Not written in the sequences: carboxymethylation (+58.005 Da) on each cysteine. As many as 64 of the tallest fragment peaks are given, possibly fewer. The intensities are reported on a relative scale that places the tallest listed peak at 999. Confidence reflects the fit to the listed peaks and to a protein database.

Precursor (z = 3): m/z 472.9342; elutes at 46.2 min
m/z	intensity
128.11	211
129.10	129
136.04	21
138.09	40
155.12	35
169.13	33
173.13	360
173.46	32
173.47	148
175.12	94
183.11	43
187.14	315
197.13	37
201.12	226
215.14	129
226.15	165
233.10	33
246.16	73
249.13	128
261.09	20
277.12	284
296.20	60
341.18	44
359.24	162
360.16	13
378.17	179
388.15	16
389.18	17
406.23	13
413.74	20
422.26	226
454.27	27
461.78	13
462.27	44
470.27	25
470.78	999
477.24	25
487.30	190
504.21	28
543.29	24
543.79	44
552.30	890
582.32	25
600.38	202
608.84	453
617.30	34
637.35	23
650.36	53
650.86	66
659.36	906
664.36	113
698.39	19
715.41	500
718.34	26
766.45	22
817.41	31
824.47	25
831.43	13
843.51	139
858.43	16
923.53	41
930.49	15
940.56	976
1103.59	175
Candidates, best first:
- VTIM[Dioxidation]PKDIQLAR | toss-up
- VTIM[Dioxidation]PKDLQLAR | long shot
The I/L forms fit the peaks equally well.
Peak assignments, taking the likeliest candidate:
a2: 173.13
y1: 175.12
b2-H2O: 183.11
internal TI-CO: 187.14
internal TI-H2O: 197.13
b2: 201.12
internal TI: 215.14
internal PK: 226.15
internal M[Dioxidation]P-CO: 233.10
y2: 246.16
internal IM[Dioxidation]-CO: 249.13
internal M[Dioxidation]P: 261.09
internal IM[Dioxidation]: 277.12
b3-H2O: 296.20
internal PKD: 341.18
y3: 359.24
internal TIM[Dioxidation]-H2O: 360.16
internal TIM[Dioxidation]: 378.17
internal M[Dioxidation]PK: 389.18
y10^3: 406.23
y7-NH3^2: 413.74
y7^2: 422.26
internal PKDI: 454.27
y8-H2O^2: 461.78
y8-NH3^2: 462.27
y4-NH3: 470.27
y8^2: 470.78
b4: 477.24
y4: 487.30
internal M[Dioxidation]PKD: 504.21
y9-H2O^2: 543.29
y9-NH3^2: 543.79
y9^2: 552.30
internal PKDIQ: 582.32
y5: 600.38
y10^2: 608.84
y11-H2O^2: 650.36
y11-H2O^2 M+1: 650.86
y11^2: 659.36
y6-NH3: 698.39
y6: 715.41
b7: 817.41
y7: 843.51
y8-NH3: 923.53
b8: 930.49
y8: 940.56
y9: 1103.59

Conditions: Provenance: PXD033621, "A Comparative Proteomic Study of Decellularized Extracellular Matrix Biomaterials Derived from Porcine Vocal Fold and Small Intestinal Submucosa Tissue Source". Sample from Sus scrofa. Sample conditions: material: small intestinal submucosa; treatment: decellularized (commercial). Protease: trypsin. Instrument: Orbitrap Fusion.